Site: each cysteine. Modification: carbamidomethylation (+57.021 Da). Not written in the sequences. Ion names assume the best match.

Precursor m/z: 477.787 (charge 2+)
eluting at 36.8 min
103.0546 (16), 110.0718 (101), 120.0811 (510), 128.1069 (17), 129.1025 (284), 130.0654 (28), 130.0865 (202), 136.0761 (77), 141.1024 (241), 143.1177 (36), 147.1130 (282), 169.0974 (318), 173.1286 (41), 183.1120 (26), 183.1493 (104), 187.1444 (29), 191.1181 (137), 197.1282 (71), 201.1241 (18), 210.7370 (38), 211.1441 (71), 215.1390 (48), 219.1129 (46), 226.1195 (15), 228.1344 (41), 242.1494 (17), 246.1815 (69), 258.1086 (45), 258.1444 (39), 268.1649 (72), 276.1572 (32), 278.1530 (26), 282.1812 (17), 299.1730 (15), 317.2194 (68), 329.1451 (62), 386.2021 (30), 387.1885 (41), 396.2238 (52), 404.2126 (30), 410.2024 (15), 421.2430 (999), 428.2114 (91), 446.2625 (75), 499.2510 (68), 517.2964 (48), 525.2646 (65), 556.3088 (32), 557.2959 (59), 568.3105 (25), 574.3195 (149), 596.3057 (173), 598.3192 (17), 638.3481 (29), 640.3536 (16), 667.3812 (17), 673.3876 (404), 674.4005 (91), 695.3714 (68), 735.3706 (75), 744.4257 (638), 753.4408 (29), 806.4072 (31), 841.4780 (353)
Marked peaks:
| m/z | ion |
|---|---|
| 147.1130 | y1 |
| 246.1815 | y2 |
| 317.2194 | y3 |
| 446.2625 | y4 |
| 574.3195 | y5 |
| 673.3876 | y6 |
| 744.4257 | y7 |
| 841.4780 | y8 |
| 421.2430 | y8²⁺ |
| 211.1441 | b2 |
| 282.1812 | b3 |
| 638.3481 | b6 |
| 129.1025 | y1-H2O |
| 130.0865 | y1-NH3 |
| 556.3088 | y5-H2O |
| 557.2959 | y5-NH3 |
| 183.1493 | a2 |
| 141.1024 | internal-PA-CO |
| 169.0974 | internal-PA |
| 228.1344 | internal-VQ |
| 258.1086 | internal-QE |
| 268.1649 | internal-PAV |
| 299.1730 | internal-AVQ |
| 329.1451 | internal-QEA |
| 396.2238 | internal-PAVQ |
| 428.2114 | internal-AVQE |
| 525.2646 | internal-PAVQE |
| 596.3057 | internal-PAVQEA |
Sequences that fit:
#1 IPAVQEAVK | almost certain, 99%
Molecular formula: C43H75N11O13
Calculated monoisotopic mass: 953.5546 Da
Intensity explained: 72%
Organism: Clostridioides difficile
Observed mass: 953.559 Da

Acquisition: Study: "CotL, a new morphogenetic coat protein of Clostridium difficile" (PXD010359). This sample is of Clostridioides difficile 630 origin. Sample conditions: strain: 630; material: spores; extract: total spore proteins, urea 8 M. Cleaved with trypsin. How were the spectra acquired? On Q Exactive HF, using HCD.